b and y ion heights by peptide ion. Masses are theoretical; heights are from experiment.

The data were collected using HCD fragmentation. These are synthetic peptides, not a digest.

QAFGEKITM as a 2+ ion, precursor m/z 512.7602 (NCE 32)
150.058 79 y1+
200.103 29 b2+
251.106 100 y2+
347.171 13 b3+
364.190 6 y3+
413.212 7 y7++
438.235 11 b8++
492.285 20 y4+
533.235 3 b5+
621.328 11 y5+
661.330 5 b6+
678.349 52 y6+
774.414 5 b7+
825.417 40 y7+
875.462 6 b8+
896.455 8 y8+

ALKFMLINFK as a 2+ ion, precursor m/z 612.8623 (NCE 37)
147.113 56 y1+
185.128 19 b2+
294.181 54 y2+
313.223 6 b3+
408.224 100 y3+
460.292 36 b4+
520.802 17 y8++
521.308 70 y4+
591.332 12 b5+
634.392 43 y5+
704.416 13 b6+
765.433 67 y6+
817.500 4 b7+
912.501 93 y7+
1040.596 26 y8+

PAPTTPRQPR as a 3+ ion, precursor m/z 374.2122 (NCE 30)
169.097 11 b2+
175.119 2 y1+
272.172 2 y2+
327.196 4 y5++
377.720 3 y6++
400.230 2 y3+
428.243 12 y7++
476.770 100 y8++
512.288 39 y9++
556.331 1 y4+
653.384 2 y5+
754.432 1 y6+
849.458 1 b8+
855.480 1 y7+

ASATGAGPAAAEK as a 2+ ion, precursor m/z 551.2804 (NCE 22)
147.113 6 y1+
159.076 12 b2+
230.114 11 b3+
276.155 7 y2+
331.161 45 b4+
347.193 13 y3+
386.203 2 y9++
388.183 13 b5+
418.230 5 y4+
436.727 32 y10++
459.220 29 b6+
472.246 45 y11++
489.267 1 y5+
515.762 11 y12++
516.241 12 b7+
586.320 30 y6+
643.341 93 y7+
684.331 3 b9+
714.378 37 y8+
755.368 5 b10+
771.400 100 y9+
826.405 4 b11+
872.447 46 y10+
943.484 14 y11+
955.448 4 b12+
1030.516 1 y12+

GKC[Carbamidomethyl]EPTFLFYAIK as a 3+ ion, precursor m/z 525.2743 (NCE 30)
147.113 13 y1+
186.124 6 b2+
260.197 16 y2+
286.628 4 b5++
321.186 6 y5++
331.234 18 y3+
337.152 9 b6++
377.729 4 y6++
410.687 6 b7++
451.263 1 y7++
475.197 16 b4+
494.297 35 y4+
572.250 4 b5+
641.366 100 y5+
673.297 20 b6+
754.450 54 y6+
820.366 28 b7+
901.518 28 y7+
933.450 8 b8+
1002.566 2 y8+

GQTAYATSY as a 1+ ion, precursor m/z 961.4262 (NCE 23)
182.081 1 y1+
186.087 2 b2+
287.135 9 b3+
358.172 26 b4+
370.161 11 y3+
441.198 9 y4+
521.235 65 b5+
592.273 100 b6+
604.261 56 y5+
675.298 86 y6+
693.320 88 b7+
776.346 20 y7+
780.352 60 b8+

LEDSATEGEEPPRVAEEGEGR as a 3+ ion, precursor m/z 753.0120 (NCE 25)
232.140 2 y2+
243.134 37 b2+
358.161 13 b3+
418.204 8 y4+
445.193 6 b4+
516.230 6 b5+
550.278 2 y10++
598.805 36 y11++
617.278 3 b6+
663.326 10 y12++
727.847 7 y13++
746.320 4 b7+
747.327 40 y7+
756.358 58 y14++
820.879 34 y15++
855.894 4 b16++
871.403 80 y16++
906.922 29 y17++
950.438 31 y18++
1007.951 100 y19++
1061.427 3 b10+
1072.472 14 y20++

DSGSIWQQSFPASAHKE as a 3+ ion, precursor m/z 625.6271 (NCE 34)
148.060 10 y1+
203.066 27 b2+
207.111 6 y3++
260.088 5 b3+
276.155 20 y2+
347.120 21 b4+
370.190 31 y7++
413.214 27 y3+
443.725 4 y8++
460.204 5 b5+
484.251 6 y4+
551.270 2 y10++
571.283 18 y5+
615.299 3 y11++
642.321 15 y6+
646.283 6 b6+
708.339 11 y12++
739.373 100 y7+
764.881 2 y13++
774.342 3 b7+
808.397 2 y14++
836.908 2 y15++
886.442 16 y8+
973.474 20 y9+
989.432 3 b9+
1101.532 11 y10+
1229.591 3 y11+
1415.670 1 y12+

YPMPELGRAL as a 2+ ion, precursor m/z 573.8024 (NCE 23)
132.102 1 y1+
203.139 1 y2+
261.123 33 b2+
359.240 1 y3+
378.224 22 y7++
392.164 27 b3+
416.262 5 y4+
443.744 38 y8++
472.737 2 b8++
489.217 1 b4+
492.271 42 y9++
508.255 2 b9++
529.346 5 y5+
618.259 2 b5+
658.388 4 y6+
731.343 2 b6+
755.441 100 y7+
886.482 27 y8+
983.534 5 y9+

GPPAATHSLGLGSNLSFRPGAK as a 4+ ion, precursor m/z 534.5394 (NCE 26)
147.113 15 y1+
155.081 44 b2+
252.134 4 b3+
316.661 22 b7++
323.171 6 b4+
360.177 25 b8++
372.224 7 y4+
381.716 6 y7++
394.208 4 b5+
416.235 3 y12+++
416.719 8 b9++
438.259 10 y8++
445.230 8 b10++
501.772 13 b11++
538.796 6 y10++
547.634 11 y16+++
567.307 25 y11++
573.799 8 b13++
581.316 7 y17+++
623.849 10 y12++
628.674 14 y19+++
630.820 38 b14++
632.315 12 b7+
640.003 5 b20+++
652.359 60 y13++
661.025 100 y20+++
708.902 20 y14++
752.418 33 y15++
762.426 30 y7+
871.471 8 y17++

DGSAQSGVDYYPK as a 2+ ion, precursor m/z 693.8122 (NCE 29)
147.113 10 y1+
173.056 18 b2+
244.166 96 y2+
260.088 47 b3+
331.125 16 b4+
407.229 31 y3+
459.183 9 b5+
528.753 4 y9++
546.215 4 b6+
570.292 24 y4+
603.237 1 b7+
685.319 30 y5+
702.305 2 b8+
784.388 9 y6+
817.332 1 b9+
841.409 47 y7+
928.441 100 y8+
980.396 1 b10+
1056.500 29 y9+
1127.537 16 y10+
1143.459 1 b11+
1214.569 3 y11+